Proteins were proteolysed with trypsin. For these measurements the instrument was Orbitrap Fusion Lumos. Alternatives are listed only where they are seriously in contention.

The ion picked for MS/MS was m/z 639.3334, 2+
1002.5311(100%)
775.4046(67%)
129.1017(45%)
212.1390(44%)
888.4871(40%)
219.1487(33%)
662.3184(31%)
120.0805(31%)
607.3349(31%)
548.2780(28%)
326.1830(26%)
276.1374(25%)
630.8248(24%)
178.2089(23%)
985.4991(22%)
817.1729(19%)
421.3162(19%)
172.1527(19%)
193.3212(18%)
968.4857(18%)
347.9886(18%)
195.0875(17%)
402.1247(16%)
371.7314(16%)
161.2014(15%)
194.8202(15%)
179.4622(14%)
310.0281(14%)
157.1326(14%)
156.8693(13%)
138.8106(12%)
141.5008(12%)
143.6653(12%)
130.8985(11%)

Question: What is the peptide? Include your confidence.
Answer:
1. M[Oxidation]KNLLNTNTGR (confidence 0.99)

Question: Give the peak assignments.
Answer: 548.2780 = y5 | 662.3184 = y6 | 775.4046 = y7 | 888.4871 = y8 | 1002.5311 = y9 | 276.1374 = b2 | 985.4991 = y9-17 | 212.1390 = b2-64 | 326.1830 = b3-64 | 607.3349 = prec-64^2+ | 630.8248 = prec-17^2+

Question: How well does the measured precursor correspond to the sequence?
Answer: The deviation from the calculated m/z of 639.3352 is -2.8 ppm.

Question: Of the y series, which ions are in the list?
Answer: y5, y6, y7, y8 and y9.

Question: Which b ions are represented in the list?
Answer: b2.